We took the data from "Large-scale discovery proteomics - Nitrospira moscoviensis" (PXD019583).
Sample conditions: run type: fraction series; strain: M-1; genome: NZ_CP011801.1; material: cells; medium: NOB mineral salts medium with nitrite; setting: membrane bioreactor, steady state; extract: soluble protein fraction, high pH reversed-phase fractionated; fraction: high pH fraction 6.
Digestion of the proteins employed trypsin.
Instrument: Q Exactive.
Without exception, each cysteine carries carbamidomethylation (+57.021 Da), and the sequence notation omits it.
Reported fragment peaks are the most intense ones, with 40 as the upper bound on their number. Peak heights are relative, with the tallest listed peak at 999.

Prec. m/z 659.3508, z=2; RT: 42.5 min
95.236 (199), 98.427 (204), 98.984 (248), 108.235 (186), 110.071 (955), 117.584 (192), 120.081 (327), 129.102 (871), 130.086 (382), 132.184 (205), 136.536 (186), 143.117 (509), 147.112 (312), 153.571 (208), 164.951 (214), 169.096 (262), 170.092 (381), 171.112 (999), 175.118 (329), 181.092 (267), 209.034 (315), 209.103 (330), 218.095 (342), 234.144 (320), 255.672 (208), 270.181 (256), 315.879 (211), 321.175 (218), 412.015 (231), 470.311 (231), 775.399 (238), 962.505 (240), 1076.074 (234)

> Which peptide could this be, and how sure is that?
VAVLCHGFLSSK 99%

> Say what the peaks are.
{"y1": 147.112, "y2": 234.144, "y3": 321.175, "y7": 775.399, "b2": 171.112, "b3": 270.181, "y1-18": 129.102, "y1-17": 130.086, "a2": 143.117, "immonium H": 110.071, "immonium F": 120.081}

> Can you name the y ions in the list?
y1, y2, y3 and y7.

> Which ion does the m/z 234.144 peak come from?
m/z 234.144 = y2; the last 2 residues (SK), charge 1+.

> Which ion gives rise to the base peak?
The peak at m/z 171.112 belongs to b2, i.e. the first 2 residues (VA), charge 1+.